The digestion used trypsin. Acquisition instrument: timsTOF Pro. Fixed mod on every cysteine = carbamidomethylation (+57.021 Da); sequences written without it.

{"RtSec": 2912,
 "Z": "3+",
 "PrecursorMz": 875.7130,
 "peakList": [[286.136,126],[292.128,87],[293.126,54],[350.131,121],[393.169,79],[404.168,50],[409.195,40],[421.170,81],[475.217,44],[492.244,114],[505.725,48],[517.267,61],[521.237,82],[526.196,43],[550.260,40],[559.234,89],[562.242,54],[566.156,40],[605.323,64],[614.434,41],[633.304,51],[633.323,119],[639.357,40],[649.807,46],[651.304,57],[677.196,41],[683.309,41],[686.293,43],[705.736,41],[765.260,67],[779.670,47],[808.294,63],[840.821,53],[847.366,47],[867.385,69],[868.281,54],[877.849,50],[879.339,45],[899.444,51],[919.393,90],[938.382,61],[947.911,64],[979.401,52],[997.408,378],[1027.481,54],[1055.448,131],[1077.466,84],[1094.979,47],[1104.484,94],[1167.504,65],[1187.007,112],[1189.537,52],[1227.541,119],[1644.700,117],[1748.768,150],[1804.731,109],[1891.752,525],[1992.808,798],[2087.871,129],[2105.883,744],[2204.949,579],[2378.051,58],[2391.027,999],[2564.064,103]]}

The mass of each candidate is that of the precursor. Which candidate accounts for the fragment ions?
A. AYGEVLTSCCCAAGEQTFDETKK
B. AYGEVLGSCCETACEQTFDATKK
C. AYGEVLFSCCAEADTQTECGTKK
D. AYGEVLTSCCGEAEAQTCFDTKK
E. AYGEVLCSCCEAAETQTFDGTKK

Which one? D, AYGEVLTSCCGEAEAQTCFDTKK. The counts of b and y ions that match are 11 for A, 9 for B, 8 for C, 13 for D and 8 for E.

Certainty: 98%
Annotation:
mz,ion
2391.027,y_21
1992.808,y_17
2105.883,y_18
2204.949,y_19
1891.752,y_16
2087.871,y_18-H2O
350.131,int(YGE)
633.323,b_6
1644.700,y_14
492.244,int(FDTK)
1187.007,y_21-H2O 2+
1804.731,y_15
292.128,b_3
421.170,b_4
1167.504,y_20 2+
1027.481,y_8
505.725,y_8-NH3 2+
649.807,y_11 2+